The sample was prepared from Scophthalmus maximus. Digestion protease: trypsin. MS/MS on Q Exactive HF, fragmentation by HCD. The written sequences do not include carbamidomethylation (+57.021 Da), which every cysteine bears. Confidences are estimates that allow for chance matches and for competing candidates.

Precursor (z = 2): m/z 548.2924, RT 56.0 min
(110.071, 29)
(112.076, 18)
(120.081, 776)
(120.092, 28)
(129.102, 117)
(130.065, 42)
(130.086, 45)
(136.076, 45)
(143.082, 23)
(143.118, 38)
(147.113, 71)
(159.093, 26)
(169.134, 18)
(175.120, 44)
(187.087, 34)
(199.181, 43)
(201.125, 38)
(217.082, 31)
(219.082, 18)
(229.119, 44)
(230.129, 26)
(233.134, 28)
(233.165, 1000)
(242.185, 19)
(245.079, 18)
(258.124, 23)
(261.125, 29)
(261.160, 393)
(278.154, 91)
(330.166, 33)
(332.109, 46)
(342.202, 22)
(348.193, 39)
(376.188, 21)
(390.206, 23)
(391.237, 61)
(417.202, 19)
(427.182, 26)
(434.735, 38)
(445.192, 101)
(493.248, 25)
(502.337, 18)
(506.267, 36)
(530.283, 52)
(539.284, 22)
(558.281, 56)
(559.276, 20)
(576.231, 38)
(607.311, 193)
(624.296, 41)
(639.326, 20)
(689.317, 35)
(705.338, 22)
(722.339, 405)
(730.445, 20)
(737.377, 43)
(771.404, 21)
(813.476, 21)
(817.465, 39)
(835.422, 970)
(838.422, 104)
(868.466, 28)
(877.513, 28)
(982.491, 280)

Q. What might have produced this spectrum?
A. LFLDTDLMK
ID confidence: firm
Other possibilities: none found

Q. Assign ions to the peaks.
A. {"233.165": "a_2", "835.422": "y_7", "120.081": "imm. F", "722.339": "y_6", "261.160": "b_2", "982.491": "y_8", "607.311": "y_5", "129.102": "y_1-H2O", "445.192": "int(LDTD)", "278.154": "y_2", "147.113": "y_1", "391.237": "y_3", "332.109": "int(DTD)", "130.086": "y_1-NH3", "229.119": "int(LD)", "201.125": "int(LD-CO)", "506.267": "y_4", "330.166": "int(LDT)", "217.082": "int(DT)", "261.125": "y_2-NH3", "539.284": "p-H2O++", "376.188": "int(FLD)"}
Probable second peptide in the scan: AWTLMNFGR, charge 2, m/z 548.27; its peaks: y_1 175.120, b_2 258.124, y_4 493.248, y_5 624.296, y_6 737.377, y_7 838.422